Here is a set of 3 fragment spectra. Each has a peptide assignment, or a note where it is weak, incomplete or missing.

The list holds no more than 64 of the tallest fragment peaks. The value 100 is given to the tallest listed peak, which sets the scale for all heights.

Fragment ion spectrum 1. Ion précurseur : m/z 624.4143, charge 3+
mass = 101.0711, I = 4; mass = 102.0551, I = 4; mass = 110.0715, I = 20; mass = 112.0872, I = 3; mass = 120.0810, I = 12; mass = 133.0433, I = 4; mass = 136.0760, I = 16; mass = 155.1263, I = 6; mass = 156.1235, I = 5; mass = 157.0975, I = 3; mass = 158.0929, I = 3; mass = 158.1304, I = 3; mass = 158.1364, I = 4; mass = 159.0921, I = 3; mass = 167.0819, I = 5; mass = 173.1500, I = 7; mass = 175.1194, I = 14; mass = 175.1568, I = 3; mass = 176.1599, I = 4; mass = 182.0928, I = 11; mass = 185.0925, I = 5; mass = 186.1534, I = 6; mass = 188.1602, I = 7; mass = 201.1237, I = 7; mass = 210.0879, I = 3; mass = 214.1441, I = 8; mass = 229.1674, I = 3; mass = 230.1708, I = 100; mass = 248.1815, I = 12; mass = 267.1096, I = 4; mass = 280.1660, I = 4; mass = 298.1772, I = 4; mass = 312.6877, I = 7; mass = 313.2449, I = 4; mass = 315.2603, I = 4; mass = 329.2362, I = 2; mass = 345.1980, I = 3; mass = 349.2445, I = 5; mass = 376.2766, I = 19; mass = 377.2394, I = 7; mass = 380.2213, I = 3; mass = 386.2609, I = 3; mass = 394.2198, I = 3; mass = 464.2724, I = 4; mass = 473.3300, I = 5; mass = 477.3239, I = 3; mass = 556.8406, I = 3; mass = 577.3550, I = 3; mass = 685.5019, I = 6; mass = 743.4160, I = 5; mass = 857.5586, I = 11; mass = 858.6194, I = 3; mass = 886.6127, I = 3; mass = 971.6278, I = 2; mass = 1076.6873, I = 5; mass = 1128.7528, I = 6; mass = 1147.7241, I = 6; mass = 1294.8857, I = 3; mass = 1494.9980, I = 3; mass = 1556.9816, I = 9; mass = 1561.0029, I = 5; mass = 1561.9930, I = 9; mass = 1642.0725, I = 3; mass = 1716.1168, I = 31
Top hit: [+229.1629]-FSLFGK[+229.1629]K[+229.1629]K[+229.1629]
Estimated confidence: 90%
Annotation:
mass = 101.0711, I = 4, assignment = unassigned; mass = 102.0551, I = 4, assignment = unassigned; mass = 110.0715, I = 20, assignment = unassigned; mass = 112.0872, I = 3, assignment = unassigned; mass = 120.0810, I = 12, assignment = imm. F; mass = 133.0433, I = 4, assignment = unassigned; mass = 136.0760, I = 16, assignment = unassigned; mass = 155.1263, I = 6, assignment = unassigned; mass = 156.1235, I = 5, assignment = unassigned; mass = 157.0975, I = 3, assignment = unassigned; mass = 158.0929, I = 3, assignment = unassigned; mass = 158.1304, I = 3, assignment = unassigned; mass = 158.1364, I = 4, assignment = unassigned; mass = 159.0921, I = 3, assignment = unassigned; mass = 167.0819, I = 5, assignment = unassigned; mass = 173.1500, I = 7, assignment = unassigned; mass = 175.1194, I = 14, assignment = unassigned; mass = 175.1568, I = 3, assignment = unassigned; mass = 176.1599, I = 4, assignment = unassigned; mass = 182.0928, I = 11, assignment = unassigned; mass = 185.0925, I = 5, assignment = unassigned; mass = 186.1534, I = 6, assignment = unassigned; mass = 188.1602, I = 7, assignment = unassigned; mass = 201.1237, I = 7, assignment = unassigned; mass = 210.0879, I = 3, assignment = unassigned; mass = 214.1441, I = 8, assignment = unassigned; mass = 229.1674, I = 3, assignment = unassigned; mass = 230.1708, I = 100, assignment = cleaved tag; mass = 248.1815, I = 12, assignment = unassigned; mass = 267.1096, I = 4, assignment = unassigned; mass = 280.1660, I = 4, assignment = unassigned; mass = 298.1772, I = 4, assignment = unassigned; mass = 312.6877, I = 7, assignment = unassigned; mass = 313.2449, I = 4, assignment = unassigned; mass = 315.2603, I = 4, assignment = unassigned; mass = 329.2362, I = 2, assignment = unassigned; mass = 345.1980, I = 3, assignment = unassigned; mass = 349.2445, I = 5, assignment = a1; mass = 376.2766, I = 19, assignment = y1; mass = 377.2394, I = 7, assignment = b1; mass = 380.2213, I = 3, assignment = unassigned; mass = 386.2609, I = 3, assignment = unassigned; mass = 394.2198, I = 3, assignment = unassigned; mass = 464.2724, I = 4, assignment = b2; mass = 473.3300, I = 5, assignment = unassigned; mass = 477.3239, I = 3, assignment = unassigned; mass = 556.8406, I = 3, assignment = unassigned; mass = 577.3550, I = 3, assignment = b3; mass = 685.5019, I = 6, assignment = unassigned; mass = 743.4160, I = 5, assignment = unassigned; mass = 857.5586, I = 11, assignment = unassigned; mass = 858.6194, I = 3, assignment = unassigned; mass = 886.6127, I = 3, assignment = unassigned; mass = 971.6278, I = 2, assignment = unassigned; mass = 1076.6873, I = 5, assignment = unassigned; mass = 1128.7528, I = 6, assignment = unassigned; mass = 1147.7241, I = 6, assignment = unassigned; mass = 1294.8857, I = 3, assignment = y5; mass = 1494.9980, I = 3, assignment = y7; mass = 1556.9816, I = 9, assignment = unassigned; mass = 1561.0029, I = 5, assignment = unassigned; mass = 1561.9930, I = 9, assignment = unassigned; mass = 1642.0725, I = 3, assignment = unassigned; mass = 1716.1168, I = 31, assignment = unassigned

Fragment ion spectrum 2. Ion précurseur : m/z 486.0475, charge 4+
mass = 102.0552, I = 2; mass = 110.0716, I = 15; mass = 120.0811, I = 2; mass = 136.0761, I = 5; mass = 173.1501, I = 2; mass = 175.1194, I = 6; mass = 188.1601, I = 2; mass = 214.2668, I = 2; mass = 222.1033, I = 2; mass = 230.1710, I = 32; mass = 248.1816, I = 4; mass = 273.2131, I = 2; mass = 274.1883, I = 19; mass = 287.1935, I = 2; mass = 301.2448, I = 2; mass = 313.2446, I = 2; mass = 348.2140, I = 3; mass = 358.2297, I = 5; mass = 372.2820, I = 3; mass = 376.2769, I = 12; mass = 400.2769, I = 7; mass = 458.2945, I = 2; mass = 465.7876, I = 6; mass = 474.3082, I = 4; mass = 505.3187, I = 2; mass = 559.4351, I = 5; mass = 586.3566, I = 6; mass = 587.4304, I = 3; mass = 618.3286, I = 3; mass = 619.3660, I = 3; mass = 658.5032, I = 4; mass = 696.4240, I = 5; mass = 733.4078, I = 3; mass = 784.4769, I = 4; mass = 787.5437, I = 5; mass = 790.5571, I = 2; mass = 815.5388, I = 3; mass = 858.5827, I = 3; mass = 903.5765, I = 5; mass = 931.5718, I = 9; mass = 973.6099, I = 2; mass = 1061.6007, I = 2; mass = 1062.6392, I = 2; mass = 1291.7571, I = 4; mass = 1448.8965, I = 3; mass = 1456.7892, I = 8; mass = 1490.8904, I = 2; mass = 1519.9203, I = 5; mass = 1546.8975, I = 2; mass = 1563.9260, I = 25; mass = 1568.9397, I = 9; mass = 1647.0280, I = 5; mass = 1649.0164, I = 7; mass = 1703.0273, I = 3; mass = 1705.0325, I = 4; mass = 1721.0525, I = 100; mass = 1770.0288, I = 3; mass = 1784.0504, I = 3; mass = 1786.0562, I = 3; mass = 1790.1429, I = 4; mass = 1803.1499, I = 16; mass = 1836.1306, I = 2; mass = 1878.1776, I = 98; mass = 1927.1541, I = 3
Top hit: [+229.1629]-K[+229.1629]VEDMM[+15.9949]K[+229.1629]K[+229.1629]
Estimated confidence: 60%
Alternatives: [+229.1629]-K[+229.1629]VEDM[+15.9949]MK[+229.1629]K[+229.1629] [30%]
Annotation, assuming the first:
mass = 102.0552, I = 2, assignment = imm. E; mass = 110.0716, I = 15, assignment = unassigned; mass = 120.0811, I = 2, assignment = unassigned; mass = 136.0761, I = 5, assignment = unassigned; mass = 173.1501, I = 2, assignment = unassigned; mass = 175.1194, I = 6, assignment = unassigned; mass = 188.1601, I = 2, assignment = unassigned; mass = 214.2668, I = 2, assignment = unassigned; mass = 222.1033, I = 2, assignment = unassigned; mass = 230.1710, I = 32, assignment = cleaved tag; mass = 248.1816, I = 4, assignment = unassigned; mass = 273.2131, I = 2, assignment = unassigned; mass = 274.1883, I = 19, assignment = unassigned; mass = 287.1935, I = 2, assignment = unassigned; mass = 301.2448, I = 2, assignment = unassigned; mass = 313.2446, I = 2, assignment = unassigned; mass = 348.2140, I = 3, assignment = unassigned; mass = 358.2297, I = 5, assignment = unassigned; mass = 372.2820, I = 3, assignment = unassigned; mass = 376.2769, I = 12, assignment = y1; mass = 400.2769, I = 7, assignment = unassigned; mass = 458.2945, I = 2, assignment = unassigned; mass = 465.7876, I = 6, assignment = b4++; mass = 474.3082, I = 4, assignment = unassigned; mass = 505.3187, I = 2, assignment = unassigned; mass = 559.4351, I = 5, assignment = a1; mass = 586.3566, I = 6, assignment = unassigned; mass = 587.4304, I = 3, assignment = b1; mass = 618.3286, I = 3, assignment = unassigned; mass = 619.3660, I = 3, assignment = unassigned; mass = 658.5032, I = 4, assignment = a2; mass = 696.4240, I = 5, assignment = unassigned; mass = 733.4078, I = 3, assignment = unassigned; mass = 784.4769, I = 4, assignment = unassigned; mass = 787.5437, I = 5, assignment = a3; mass = 790.5571, I = 2, assignment = unassigned; mass = 815.5388, I = 3, assignment = b3; mass = 858.5827, I = 3, assignment = unassigned; mass = 903.5765, I = 5, assignment = unassigned; mass = 931.5718, I = 9, assignment = unassigned; mass = 973.6099, I = 2, assignment = unassigned; mass = 1061.6007, I = 2, assignment = b5; mass = 1062.6392, I = 2, assignment = y5-CH4SO; mass = 1291.7571, I = 4, assignment = unassigned; mass = 1448.8965, I = 3, assignment = unassigned; mass = 1456.7892, I = 8, assignment = unassigned; mass = 1490.8904, I = 2, assignment = unassigned; mass = 1519.9203, I = 5, assignment = unassigned; mass = 1546.8975, I = 2, assignment = unassigned; mass = 1563.9260, I = 25, assignment = unassigned; mass = 1568.9397, I = 9, assignment = unassigned; mass = 1647.0280, I = 5, assignment = unassigned; mass = 1649.0164, I = 7, assignment = unassigned; mass = 1703.0273, I = 3, assignment = unassigned; mass = 1705.0325, I = 4, assignment = unassigned; mass = 1721.0525, I = 100, assignment = unassigned; mass = 1770.0288, I = 3, assignment = unassigned; mass = 1784.0504, I = 3, assignment = unassigned; mass = 1786.0562, I = 3, assignment = unassigned; mass = 1790.1429, I = 4, assignment = unassigned; mass = 1803.1499, I = 16, assignment = unassigned; mass = 1836.1306, I = 2, assignment = unassigned; mass = 1878.1776, I = 98, assignment = unassigned; mass = 1927.1541, I = 3, assignment = unassigned

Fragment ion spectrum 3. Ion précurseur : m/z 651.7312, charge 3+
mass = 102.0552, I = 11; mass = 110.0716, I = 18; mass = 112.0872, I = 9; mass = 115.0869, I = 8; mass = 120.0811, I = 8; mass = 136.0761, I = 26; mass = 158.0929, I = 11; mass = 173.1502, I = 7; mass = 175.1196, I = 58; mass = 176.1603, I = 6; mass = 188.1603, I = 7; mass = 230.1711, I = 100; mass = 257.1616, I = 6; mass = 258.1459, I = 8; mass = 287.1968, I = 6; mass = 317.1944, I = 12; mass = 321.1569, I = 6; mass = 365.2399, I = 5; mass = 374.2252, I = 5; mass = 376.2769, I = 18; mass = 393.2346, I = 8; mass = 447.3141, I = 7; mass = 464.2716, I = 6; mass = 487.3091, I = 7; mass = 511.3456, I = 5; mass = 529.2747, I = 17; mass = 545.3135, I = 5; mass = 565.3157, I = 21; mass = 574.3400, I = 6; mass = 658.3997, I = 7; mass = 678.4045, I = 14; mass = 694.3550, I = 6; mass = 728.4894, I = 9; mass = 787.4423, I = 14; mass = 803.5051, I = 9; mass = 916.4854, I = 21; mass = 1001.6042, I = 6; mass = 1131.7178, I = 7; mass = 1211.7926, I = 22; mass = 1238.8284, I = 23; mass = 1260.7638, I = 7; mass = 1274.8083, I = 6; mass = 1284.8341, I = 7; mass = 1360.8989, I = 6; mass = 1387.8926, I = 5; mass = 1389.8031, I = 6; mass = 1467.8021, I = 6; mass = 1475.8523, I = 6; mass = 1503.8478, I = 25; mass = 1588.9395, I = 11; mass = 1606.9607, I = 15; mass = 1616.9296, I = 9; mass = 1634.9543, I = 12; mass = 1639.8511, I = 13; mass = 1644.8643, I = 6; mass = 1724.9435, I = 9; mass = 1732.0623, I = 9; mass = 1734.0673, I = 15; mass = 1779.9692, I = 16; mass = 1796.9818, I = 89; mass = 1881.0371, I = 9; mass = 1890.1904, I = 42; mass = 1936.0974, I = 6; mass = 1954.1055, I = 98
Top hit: [+229.1629]-YATLPNIM[+15.9949]K[+229.1629]AK[+229.1629]
Estimated confidence: 90%
Annotation:
mass = 102.0552, I = 11, assignment = unassigned; mass = 110.0716, I = 18, assignment = unassigned; mass = 112.0872, I = 9, assignment = unassigned; mass = 115.0869, I = 8, assignment = unassigned; mass = 120.0811, I = 8, assignment = unassigned; mass = 136.0761, I = 26, assignment = imm. Y; mass = 158.0929, I = 11, assignment = unassigned; mass = 173.1502, I = 7, assignment = unassigned; mass = 175.1196, I = 58, assignment = unassigned; mass = 176.1603, I = 6, assignment = unassigned; mass = 188.1603, I = 7, assignment = unassigned; mass = 230.1711, I = 100, assignment = cleaved tag; mass = 257.1616, I = 6, assignment = unassigned; mass = 258.1459, I = 8, assignment = unassigned; mass = 287.1968, I = 6, assignment = unassigned; mass = 317.1944, I = 12, assignment = unassigned; mass = 321.1569, I = 6, assignment = unassigned; mass = 365.2399, I = 5, assignment = a1; mass = 374.2252, I = 5, assignment = unassigned; mass = 376.2769, I = 18, assignment = y1; mass = 393.2346, I = 8, assignment = b1; mass = 447.3141, I = 7, assignment = y2; mass = 464.2716, I = 6, assignment = b2; mass = 487.3091, I = 7, assignment = unassigned; mass = 511.3456, I = 5, assignment = unassigned; mass = 529.2747, I = 17, assignment = unassigned; mass = 545.3135, I = 5, assignment = unassigned; mass = 565.3157, I = 21, assignment = b3; mass = 574.3400, I = 6, assignment = unassigned; mass = 658.3997, I = 7, assignment = unassigned; mass = 678.4045, I = 14, assignment = b4; mass = 694.3550, I = 6, assignment = unassigned; mass = 728.4894, I = 9, assignment = unassigned; mass = 787.4423, I = 14, assignment = unassigned; mass = 803.5051, I = 9, assignment = unassigned; mass = 916.4854, I = 21, assignment = unassigned; mass = 1001.6042, I = 6, assignment = unassigned; mass = 1131.7178, I = 7, assignment = unassigned; mass = 1211.7926, I = 22, assignment = y7-CH4SO; mass = 1238.8284, I = 23, assignment = unassigned; mass = 1260.7638, I = 7, assignment = unassigned; mass = 1274.8083, I = 6, assignment = unassigned; mass = 1284.8341, I = 7, assignment = unassigned; mass = 1360.8989, I = 6, assignment = unassigned; mass = 1387.8926, I = 5, assignment = unassigned; mass = 1389.8031, I = 6, assignment = unassigned; mass = 1467.8021, I = 6, assignment = unassigned; mass = 1475.8523, I = 6, assignment = unassigned; mass = 1503.8478, I = 25, assignment = unassigned; mass = 1588.9395, I = 11, assignment = unassigned; mass = 1606.9607, I = 15, assignment = unassigned; mass = 1616.9296, I = 9, assignment = unassigned; mass = 1634.9543, I = 12, assignment = unassigned; mass = 1639.8511, I = 13, assignment = unassigned; mass = 1644.8643, I = 6, assignment = unassigned; mass = 1724.9435, I = 9, assignment = unassigned; mass = 1732.0623, I = 9, assignment = unassigned; mass = 1734.0673, I = 15, assignment = unassigned; mass = 1779.9692, I = 16, assignment = unassigned; mass = 1796.9818, I = 89, assignment = unassigned; mass = 1881.0371, I = 9, assignment = unassigned; mass = 1890.1904, I = 42, assignment = unassigned; mass = 1936.0974, I = 6, assignment = unassigned; mass = 1954.1055, I = 98, assignment = unassigned

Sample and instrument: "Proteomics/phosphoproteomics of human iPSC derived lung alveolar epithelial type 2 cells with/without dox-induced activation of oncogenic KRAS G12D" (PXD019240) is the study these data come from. The sample was sourced from Homo sapiens. Enzyme: trypsin. Instrument = Q Exactive HF-X. Processing: isotope clusters collapsed and converted to charge 1; other peaks left as measured.